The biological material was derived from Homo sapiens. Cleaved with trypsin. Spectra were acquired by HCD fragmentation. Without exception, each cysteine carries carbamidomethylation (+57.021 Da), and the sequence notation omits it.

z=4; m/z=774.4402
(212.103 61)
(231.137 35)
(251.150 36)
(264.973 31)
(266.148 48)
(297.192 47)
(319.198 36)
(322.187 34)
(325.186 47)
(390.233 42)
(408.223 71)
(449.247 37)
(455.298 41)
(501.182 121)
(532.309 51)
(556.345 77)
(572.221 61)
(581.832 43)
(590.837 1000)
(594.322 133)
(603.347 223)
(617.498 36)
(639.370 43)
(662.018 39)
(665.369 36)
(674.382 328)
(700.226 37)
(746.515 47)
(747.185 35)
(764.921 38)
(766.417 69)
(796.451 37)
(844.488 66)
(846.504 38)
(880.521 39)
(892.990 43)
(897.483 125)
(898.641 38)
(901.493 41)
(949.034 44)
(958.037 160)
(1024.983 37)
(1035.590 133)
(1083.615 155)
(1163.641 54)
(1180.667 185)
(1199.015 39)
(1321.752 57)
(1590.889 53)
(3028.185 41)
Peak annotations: 212.103: int. PGG; 231.137: y5++; 266.148: int. PPA; 319.198: y3+; 325.186: int. PGGL; 390.233: y4+; 408.223: int. PPAAA; 449.247: b9++; 455.298: b5+; 532.309: y6+; 556.345: b6+; 581.832: y14-H2O++; 590.837: y14++; 603.347: y7+; 665.369: int. PPM(+15.99)PLL; 674.382: y8+; 844.488: y10+; 892.990: b19-NH3++; 897.483: b9+; 901.493: b19++; 949.034: b20-H2O++; 958.037: b20++; 1083.615: y13+; 1163.641: y14-NH3+; 1180.667: y14+; 1321.752: b13+; 1590.889: b16+
Possible identities:
- VGKAVTPPM(+15.99)PLLTPATPGGLPPAAAVAAAAATAK	90%
Molecular formula: C140H236N36O40S | Calculated monoisotopic mass: 3093.7260 Da | Mass error: +1.8 ppm | Bond coverage: 15 of 33 | Precursor neutral mass: 3093.732 Da